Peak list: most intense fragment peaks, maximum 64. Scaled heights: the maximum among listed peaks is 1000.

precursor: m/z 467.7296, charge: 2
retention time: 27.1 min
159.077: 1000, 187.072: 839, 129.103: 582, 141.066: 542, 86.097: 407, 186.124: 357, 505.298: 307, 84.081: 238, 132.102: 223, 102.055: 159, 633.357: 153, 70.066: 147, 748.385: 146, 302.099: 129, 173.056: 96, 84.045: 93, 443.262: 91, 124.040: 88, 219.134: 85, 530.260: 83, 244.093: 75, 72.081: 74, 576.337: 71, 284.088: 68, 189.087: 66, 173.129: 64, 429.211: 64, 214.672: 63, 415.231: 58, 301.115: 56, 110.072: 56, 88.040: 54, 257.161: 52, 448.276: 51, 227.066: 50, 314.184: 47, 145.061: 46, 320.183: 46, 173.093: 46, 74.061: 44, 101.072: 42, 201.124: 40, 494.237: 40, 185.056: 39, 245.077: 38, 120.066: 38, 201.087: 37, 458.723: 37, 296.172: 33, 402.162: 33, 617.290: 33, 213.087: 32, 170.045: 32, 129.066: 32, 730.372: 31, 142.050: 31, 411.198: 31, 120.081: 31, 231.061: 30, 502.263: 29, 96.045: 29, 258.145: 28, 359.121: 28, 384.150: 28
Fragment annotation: 74.061 imm(T); 84.045 imm(E-H2O); 84.081 imm(K-NH3); 86.097 imm(L/I); 88.040 imm(D); 101.072 int GA-CO; 102.055 imm(E); 129.066 int GA; 132.102 y1; 145.061 int DG-CO; 159.077 a2; 173.056 int DG; 186.124 int GK; 187.072 b2; 189.087 int TS; 201.124 y2-H2O; 219.134 y2; 227.066 int ED-H2O; 244.093 int DGA; 245.077 int ED; 257.161 int AGK; 284.088 b3-H2O; 301.115 int DGAG; 302.099 b3; 314.184 int GAGK; 320.183 y3; 359.121 b4; 448.276 y4; 458.723 prec-H2O^2; 505.298 y5; 576.337 y6; 633.357 y7; 730.372 y8-H2O; 748.385 y8
First choice: GEDGAGKTSL
Assignment confidence: almost certain
Calculated mass: 933.4403 Da
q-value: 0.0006
Protein match: Cytoplasmic dynein 1 light intermediate chain 1 (DYNC1LI1, Q9Y6G9)
Position in protein: 74-83
Precursor neutral mass: 933.445 Da
Stretches of unproven order: G1-E2

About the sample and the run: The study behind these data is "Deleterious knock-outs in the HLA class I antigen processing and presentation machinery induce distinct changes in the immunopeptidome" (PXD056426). The biological source of the sample is Homo sapiens. Data were acquired on peptides that had not been treated with a protease. The instrument in this experiment was Q Exactive HF; ions were fragmented by HCD.